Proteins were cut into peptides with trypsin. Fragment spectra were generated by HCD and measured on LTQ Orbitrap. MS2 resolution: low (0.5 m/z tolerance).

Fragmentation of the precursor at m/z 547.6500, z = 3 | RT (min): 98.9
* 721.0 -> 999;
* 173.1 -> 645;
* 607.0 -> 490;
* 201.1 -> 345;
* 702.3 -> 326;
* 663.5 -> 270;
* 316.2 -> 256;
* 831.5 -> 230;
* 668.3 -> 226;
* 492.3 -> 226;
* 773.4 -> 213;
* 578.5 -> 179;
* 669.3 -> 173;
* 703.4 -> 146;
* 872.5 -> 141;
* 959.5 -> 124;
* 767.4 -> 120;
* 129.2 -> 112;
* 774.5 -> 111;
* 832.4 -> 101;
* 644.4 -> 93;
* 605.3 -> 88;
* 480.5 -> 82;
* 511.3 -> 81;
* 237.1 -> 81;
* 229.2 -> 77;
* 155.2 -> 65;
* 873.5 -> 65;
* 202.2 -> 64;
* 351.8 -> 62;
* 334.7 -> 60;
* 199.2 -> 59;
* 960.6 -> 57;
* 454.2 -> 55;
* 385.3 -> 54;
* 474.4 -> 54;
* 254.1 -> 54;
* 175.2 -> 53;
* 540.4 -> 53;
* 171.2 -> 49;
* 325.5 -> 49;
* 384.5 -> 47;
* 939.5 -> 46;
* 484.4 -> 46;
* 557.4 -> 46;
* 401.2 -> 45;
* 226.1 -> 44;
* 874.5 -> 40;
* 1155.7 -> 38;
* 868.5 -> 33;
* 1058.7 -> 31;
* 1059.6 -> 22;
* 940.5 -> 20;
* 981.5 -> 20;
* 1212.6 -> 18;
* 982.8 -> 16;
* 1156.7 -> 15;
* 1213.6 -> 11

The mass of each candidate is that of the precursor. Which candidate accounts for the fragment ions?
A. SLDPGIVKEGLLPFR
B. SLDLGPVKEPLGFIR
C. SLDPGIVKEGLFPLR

B, that is, SLDLGPVKEPLGFIR. Matching b and y ions: 12 for A, 18 for B and 13 for C.

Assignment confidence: almost certain
Assigned peaks: 721.0 (y13++), 173.1 (a2+), 607.0 (y11++), 201.1 (b2+), 702.3 (y6+), 663.5 (y12++), 316.2 (b3+), 831.5 (y7+), 668.3 (b13-H2O++), 492.3 (y4+), 578.5 (y10++), 703.4 (y6+ isotope), 959.5 (y8+), 832.4 (y7+ isotope), 605.3 (y5+), 480.5 (y8++), 351.8 (y6++), 960.6 (y8+ isotope), 474.4 (y4-H2O+), 175.2 (y1+), 939.5 (b9+), 401.2 (a4+), 1155.7 (y10+), 1058.7 (y9+), 1059.6 (y9+ isotope), 940.5 (b9+ isotope), 1212.6 (y11+), 1156.7 (y10+ isotope), 1213.6 (y11+ isotope)